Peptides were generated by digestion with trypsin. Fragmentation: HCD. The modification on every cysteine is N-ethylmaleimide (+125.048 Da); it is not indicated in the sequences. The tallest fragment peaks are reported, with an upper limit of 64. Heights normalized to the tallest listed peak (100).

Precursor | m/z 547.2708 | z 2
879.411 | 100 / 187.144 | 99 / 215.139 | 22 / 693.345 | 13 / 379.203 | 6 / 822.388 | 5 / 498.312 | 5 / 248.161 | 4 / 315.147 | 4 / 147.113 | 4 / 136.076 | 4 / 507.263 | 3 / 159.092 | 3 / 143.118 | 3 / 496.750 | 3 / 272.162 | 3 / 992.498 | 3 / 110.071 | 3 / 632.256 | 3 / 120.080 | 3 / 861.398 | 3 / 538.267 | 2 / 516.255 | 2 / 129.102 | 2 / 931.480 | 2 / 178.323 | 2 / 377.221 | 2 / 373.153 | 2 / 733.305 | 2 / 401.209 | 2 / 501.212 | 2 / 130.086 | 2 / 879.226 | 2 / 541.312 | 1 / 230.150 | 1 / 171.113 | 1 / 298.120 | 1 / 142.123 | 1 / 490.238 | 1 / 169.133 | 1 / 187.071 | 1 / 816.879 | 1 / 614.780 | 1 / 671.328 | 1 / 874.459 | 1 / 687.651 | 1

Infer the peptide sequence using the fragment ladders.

The 2+ precursor ion, m/z 547.2708, has neutral mass 1092.527 Da.

Stepping through the y ions from the C-terminus, beginning from water plus a proton (19.018):
y1 147.113: +128.095 = K
y2 248.161: +101.048 = T
y3 379.203: +131.042 = M
y4 507.263: +128.060 = Q
y5 693.345: +186.082 = W
y6 822.388: +129.043 = E
y7 879.411: +57.023 = G
y8 992.498: +113.087 = L/I
From the last y ion to the whole peptide (MH+): 101.04 = T

b ions: N-terminus first, starting mass one proton (1.007):
b2 215.139: +214.132 = a gap that fits L/I + T (order open)
b3 272.162: +57.023 = G
b4 401.209: +129.047 = E

The spectrum is assigned to TLGEWQMTK, calculated mass 1092.527 Da. The ladders do not distinguish L from I.

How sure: 99%
Explained peaks:
y(1)-H2O	129.102
y(1)-NH3	130.086
internal LG-CO	143.118
y(1)	147.113
W immonium	159.092
internal LG	171.113
internal GE	187.071
a(2)	187.144
b(2)	215.139
y(2)-H2O	230.150
y(2)	248.161
b(3)	272.162
internal WQ	315.147
internal GEW	373.153
y(3)	379.203
b(4)	401.209
y(4)-NH3	490.238
y(8)++	496.750
internal GEWQ	501.212
y(4)	507.263
prec-H2O++	538.267
y(5)	693.345
y(6)	822.388
y(7)-H2O	861.398
y(7)	879.411
y(8)	992.498